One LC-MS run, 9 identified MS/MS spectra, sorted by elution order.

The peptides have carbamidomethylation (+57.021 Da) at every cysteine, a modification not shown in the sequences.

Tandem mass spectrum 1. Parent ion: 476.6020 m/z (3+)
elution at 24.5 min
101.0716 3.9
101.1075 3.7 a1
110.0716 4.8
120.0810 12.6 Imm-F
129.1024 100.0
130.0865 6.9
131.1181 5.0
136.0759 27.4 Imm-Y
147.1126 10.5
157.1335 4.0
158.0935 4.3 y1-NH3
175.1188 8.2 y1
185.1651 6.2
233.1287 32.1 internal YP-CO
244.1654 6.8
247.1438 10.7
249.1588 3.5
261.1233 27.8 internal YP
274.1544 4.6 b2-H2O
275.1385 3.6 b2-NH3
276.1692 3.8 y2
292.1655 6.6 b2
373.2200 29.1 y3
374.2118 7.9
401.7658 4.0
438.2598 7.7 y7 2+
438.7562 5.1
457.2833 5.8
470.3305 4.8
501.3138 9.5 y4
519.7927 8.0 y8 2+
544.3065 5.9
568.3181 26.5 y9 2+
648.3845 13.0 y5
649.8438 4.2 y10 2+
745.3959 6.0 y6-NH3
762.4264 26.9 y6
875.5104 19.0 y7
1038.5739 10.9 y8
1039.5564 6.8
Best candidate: KYPYINFKPTR at M+1 99%
Calculated monoisotopic mass: 1425.7769 Da | Observed mass: 1426.784 Da (M+1 peak)

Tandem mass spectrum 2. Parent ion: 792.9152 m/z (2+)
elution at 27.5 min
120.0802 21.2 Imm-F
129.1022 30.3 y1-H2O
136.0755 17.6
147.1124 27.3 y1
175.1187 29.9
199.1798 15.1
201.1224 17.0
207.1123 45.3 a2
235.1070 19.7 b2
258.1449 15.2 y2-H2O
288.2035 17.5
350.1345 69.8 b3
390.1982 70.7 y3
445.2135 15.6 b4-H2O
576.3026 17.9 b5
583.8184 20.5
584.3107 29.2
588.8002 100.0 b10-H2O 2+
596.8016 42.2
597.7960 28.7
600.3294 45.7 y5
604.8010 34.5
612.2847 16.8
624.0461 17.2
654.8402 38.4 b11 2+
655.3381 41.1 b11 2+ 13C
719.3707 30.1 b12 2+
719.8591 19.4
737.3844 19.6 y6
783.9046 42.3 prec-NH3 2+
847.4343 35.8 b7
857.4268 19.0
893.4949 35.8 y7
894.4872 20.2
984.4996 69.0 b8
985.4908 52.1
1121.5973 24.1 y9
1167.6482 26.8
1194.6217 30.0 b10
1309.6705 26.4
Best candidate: SFDILDRHPINEK at M+1 99%
Calculated monoisotopic mass: 1582.8104 Da | Observed mass: 1583.816 Da (M+1 peak)

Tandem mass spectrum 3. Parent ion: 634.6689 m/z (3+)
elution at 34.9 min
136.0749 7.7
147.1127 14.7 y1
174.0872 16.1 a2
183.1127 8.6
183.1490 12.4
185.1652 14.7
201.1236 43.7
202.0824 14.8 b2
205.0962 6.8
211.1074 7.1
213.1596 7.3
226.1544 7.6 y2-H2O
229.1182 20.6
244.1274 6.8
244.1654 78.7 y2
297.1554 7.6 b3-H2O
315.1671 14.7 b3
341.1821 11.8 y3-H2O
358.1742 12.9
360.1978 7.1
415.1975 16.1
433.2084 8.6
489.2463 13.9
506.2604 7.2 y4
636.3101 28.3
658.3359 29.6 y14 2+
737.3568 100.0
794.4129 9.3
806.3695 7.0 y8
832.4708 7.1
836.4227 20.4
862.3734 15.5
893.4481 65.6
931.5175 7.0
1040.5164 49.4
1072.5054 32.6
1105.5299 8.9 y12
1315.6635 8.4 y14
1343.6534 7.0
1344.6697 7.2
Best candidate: NSLTGLPIGGGKGGADFDPK at M+1 90%
Calculated monoisotopic mass: 1899.9690 Da | Observed mass: 1900.985 Da (M+1 peak)

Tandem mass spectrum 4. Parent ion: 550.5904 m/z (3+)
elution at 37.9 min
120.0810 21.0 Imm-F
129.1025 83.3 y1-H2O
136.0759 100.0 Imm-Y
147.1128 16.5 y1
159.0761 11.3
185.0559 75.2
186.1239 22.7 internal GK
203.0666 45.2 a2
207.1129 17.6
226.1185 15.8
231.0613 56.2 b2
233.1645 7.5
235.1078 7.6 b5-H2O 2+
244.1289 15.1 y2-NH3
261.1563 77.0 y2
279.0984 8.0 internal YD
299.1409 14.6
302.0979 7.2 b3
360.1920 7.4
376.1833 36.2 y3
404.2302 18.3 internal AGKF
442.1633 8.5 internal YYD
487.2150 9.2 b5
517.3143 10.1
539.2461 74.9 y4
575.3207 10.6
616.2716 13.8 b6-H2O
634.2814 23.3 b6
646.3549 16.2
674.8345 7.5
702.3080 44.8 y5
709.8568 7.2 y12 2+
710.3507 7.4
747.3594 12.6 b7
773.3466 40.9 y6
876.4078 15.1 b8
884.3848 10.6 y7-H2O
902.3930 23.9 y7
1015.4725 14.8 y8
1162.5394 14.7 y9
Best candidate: DDAGKFLEAYYDNK at M+1 99%
Calculated monoisotopic mass: 1647.7417 Da | Observed mass: 1648.749 Da (M+1 peak)

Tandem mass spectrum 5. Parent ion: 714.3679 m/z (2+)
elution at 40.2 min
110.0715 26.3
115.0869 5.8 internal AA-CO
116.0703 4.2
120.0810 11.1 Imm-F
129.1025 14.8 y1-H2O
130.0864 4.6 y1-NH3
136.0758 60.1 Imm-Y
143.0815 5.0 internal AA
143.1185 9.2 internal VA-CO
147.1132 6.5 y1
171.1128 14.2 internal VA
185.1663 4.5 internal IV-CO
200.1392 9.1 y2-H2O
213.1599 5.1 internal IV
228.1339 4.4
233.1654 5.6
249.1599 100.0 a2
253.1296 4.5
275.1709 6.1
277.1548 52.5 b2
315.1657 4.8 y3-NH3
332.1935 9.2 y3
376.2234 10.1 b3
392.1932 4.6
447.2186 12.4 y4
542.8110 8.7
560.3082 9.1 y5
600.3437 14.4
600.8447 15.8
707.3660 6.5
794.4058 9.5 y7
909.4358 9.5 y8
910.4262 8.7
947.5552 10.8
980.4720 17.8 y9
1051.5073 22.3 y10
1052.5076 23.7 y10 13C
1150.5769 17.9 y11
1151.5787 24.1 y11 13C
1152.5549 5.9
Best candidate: YIVAADSFLDNAK at M+1 99%
Calculated monoisotopic mass: 1425.7140 Da | Observed mass: 1426.721 Da (M+1 peak)

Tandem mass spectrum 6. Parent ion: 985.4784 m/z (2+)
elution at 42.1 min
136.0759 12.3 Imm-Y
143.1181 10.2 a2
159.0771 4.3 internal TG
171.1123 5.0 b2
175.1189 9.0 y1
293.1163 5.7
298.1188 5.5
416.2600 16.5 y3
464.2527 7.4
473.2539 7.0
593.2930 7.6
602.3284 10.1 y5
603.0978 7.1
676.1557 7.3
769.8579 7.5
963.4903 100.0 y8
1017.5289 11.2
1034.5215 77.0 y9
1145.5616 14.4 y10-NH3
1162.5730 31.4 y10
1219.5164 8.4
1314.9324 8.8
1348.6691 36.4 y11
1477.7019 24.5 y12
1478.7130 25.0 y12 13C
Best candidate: GITGYEWQAPYTADQIR at M+1 99%
Calculated monoisotopic mass: 1967.9377 Da | Observed mass: 1968.942 Da (M+1 peak)

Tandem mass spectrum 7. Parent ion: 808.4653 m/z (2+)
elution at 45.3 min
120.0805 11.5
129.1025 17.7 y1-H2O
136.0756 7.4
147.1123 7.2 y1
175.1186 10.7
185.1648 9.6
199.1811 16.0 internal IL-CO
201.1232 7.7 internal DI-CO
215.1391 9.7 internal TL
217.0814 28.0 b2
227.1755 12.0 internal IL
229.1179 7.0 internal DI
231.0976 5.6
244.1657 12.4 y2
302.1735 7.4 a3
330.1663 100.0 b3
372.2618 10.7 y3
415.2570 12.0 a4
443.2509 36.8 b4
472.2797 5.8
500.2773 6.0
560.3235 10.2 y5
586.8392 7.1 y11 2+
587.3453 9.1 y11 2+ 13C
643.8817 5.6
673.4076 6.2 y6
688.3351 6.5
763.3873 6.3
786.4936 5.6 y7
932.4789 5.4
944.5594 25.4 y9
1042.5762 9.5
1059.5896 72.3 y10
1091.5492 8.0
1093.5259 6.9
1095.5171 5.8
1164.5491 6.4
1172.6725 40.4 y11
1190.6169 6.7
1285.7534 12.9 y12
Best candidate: TDILIN(deam)GTLLGMKPK at M+1 90%
Calculated monoisotopic mass: 1613.9062 Da | Observed mass: 1614.916 Da (M+1 peak)

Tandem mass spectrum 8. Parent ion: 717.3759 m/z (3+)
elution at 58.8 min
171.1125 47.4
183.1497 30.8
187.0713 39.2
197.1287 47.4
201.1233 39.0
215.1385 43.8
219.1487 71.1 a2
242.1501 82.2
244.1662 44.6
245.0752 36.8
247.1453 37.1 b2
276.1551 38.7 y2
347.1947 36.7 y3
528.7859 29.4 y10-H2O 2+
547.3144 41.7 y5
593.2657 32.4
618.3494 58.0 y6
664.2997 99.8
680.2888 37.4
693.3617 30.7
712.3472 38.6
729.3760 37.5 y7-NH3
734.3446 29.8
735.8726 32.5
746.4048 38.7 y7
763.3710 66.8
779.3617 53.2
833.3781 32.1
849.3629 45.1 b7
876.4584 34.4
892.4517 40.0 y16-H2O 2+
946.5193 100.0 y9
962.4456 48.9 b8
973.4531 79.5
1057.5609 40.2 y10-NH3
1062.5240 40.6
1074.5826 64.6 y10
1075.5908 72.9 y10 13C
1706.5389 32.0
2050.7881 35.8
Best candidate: FVTEDEQLIQSLQASIAEK at M+1 99%
Calculated monoisotopic mass: 2148.0950 Da | Observed mass: 2149.106 Da (M+1 peak)

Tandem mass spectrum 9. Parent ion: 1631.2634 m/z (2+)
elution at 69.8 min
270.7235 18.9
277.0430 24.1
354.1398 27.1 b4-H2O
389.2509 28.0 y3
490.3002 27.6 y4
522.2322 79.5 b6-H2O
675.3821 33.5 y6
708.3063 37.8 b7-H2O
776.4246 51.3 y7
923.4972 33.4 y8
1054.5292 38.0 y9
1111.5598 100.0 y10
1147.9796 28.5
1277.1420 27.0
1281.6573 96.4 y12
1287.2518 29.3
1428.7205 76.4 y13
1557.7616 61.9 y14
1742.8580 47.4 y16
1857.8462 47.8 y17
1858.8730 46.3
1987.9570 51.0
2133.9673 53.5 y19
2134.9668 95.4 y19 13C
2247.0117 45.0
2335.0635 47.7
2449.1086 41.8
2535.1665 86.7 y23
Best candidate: EGQGPAWSNSLFEDNAEFGLGMFTGQTTLR at M+1 90%
Calculated monoisotopic mass: 3259.4880 Da | Observed mass: 3260.512 Da (M+1 peak)

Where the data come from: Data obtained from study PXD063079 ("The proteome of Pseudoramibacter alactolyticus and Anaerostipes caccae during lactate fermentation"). Species in the dataset: Anaerostipes caccae and Pseudoramibacter alactolyticus. Sample conditions: material: cells; time: mid-exponential phase. Proteolysis: trypsin. Note that the data were acquired on Q Exactive with HCD fragmentation.